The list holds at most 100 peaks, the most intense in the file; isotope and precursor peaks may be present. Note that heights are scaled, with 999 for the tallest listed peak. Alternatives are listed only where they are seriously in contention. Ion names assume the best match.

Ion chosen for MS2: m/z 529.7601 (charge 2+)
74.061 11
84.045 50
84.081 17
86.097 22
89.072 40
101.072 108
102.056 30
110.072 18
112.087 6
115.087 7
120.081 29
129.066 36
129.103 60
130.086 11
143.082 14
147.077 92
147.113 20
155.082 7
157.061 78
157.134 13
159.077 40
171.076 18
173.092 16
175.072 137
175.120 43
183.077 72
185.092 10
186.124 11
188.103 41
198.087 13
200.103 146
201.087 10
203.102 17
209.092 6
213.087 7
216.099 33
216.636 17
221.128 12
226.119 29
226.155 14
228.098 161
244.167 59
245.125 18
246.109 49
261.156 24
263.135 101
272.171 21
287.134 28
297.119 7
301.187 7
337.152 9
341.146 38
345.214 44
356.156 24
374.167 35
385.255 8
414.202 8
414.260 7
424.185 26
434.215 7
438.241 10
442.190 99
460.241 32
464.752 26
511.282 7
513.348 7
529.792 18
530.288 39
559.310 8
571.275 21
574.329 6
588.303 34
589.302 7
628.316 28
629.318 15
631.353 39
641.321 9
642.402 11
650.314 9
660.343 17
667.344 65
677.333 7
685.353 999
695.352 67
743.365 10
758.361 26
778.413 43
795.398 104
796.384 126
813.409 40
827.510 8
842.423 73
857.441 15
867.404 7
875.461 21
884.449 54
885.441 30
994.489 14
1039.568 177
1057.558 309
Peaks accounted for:
685.353 y_6
228.098 b_3-H2O
200.103 internal-AQ
175.072 b_2
796.384 y_7-NH3
101.072 imm(Q)
795.398 y_7-H2O
147.077 a_2
157.061 b_2-H2O
667.344 y_6-H2O
129.103 y_1-H2O
244.167 y_2
884.449 y_8
84.045 imm(Q-NH3)
246.109 b_3
345.214 y_3
159.077 internal-SA
813.409 y_7
341.146 internal-PQD
374.167 b_4
588.303 y_5
460.241 y_4
226.119 internal-QP
287.134 internal-SAQ
356.156 b_4-H2O
571.275 y_5-NH3
147.113 y_1
84.081 imm(K-NH3)
226.155 y_2-H2O
130.086 y_1-NH3
74.061 imm(T)
589.302 y_5 isotope
434.215 y_8-NH3++
ID: SSAQPQDTPK, 99%
Error: +1.6 ppm
Explained intensity: 59%
Bond coverage: 8 of 9
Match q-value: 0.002
Protein match: Protein Shroom2 (SHROOM2, Q13796)
Organism: Homo sapiens
Residues whose order the peaks leave open: none

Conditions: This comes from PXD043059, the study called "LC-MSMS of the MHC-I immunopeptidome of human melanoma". The sample is from Homo sapiens. Experimental condition: extract: MHC class I immunoprecipitated peptides. The samples were not digested with a protease. Spectrometer: orbitrap.